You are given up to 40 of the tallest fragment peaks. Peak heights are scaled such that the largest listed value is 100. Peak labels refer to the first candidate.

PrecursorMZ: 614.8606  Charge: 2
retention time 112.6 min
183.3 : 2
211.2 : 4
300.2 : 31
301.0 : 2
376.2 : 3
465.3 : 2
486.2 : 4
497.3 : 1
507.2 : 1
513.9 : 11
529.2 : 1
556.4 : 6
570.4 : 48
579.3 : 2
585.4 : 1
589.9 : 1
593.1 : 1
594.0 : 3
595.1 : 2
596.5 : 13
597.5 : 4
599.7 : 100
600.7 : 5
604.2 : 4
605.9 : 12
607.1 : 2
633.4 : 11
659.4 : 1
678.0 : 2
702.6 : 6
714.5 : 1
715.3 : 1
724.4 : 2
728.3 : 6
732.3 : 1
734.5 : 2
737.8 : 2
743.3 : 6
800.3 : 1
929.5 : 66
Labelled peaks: 929.5: b7, 300.2: y3, 596.5: b4, 605.9: prec-H2O²⁺, 633.4: y6, 743.3: b5, 597.5: b4 isotope, 486.2: y5, 579.3: b4-NH3, 497.3: b3
Possible identities:
* [TMT6plex]-GPLVFGEPIA: 0.99
Molecular formula: C56[13C]4H94N11[15N]O15; Mass error: +0.0 ppm; Matched intensity: 40%; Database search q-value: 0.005; Protein: Dihydropyrimidinase-related protein 1 (Crmp1, P97427); Residues: 271-280; Organism: Mus musculus; Residues the ladder does not order: G1-L3, G6-E7, P8-A10

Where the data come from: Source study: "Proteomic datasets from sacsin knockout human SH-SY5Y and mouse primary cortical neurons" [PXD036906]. The sample originates from Mus musculus. enzyme=trypsin. Fragmentation used: CID. Low-resolution MS/MS; allow 0.5 m/z on fragment masses.